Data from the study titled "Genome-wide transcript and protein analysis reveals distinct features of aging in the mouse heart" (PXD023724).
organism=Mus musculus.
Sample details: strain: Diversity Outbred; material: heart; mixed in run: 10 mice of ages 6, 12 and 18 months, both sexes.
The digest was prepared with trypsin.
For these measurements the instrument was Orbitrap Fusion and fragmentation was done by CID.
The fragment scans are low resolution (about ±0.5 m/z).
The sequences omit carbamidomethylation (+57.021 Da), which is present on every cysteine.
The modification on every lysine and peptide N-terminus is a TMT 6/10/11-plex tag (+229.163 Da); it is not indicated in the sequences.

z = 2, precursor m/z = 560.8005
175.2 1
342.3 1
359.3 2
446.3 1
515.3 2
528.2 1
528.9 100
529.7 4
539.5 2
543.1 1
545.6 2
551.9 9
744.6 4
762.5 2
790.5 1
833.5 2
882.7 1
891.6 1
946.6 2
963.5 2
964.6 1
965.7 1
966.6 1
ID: EQM(ox)AGALR
Conf.: good
Also possible: none in contention
Precursor mass error: -4.0 ppm
Matched intensity: 10%
Backbone bonds with an ion: 2 of 7
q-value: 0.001
Organism: Mus musculus
Observed mass: 1119.586 Da
Order not shown by the fragments: E1-A6
Labelled peaks:
mz,ion
175.2,y1
551.9,precursor-H2O++
833.5,b6
946.6,b7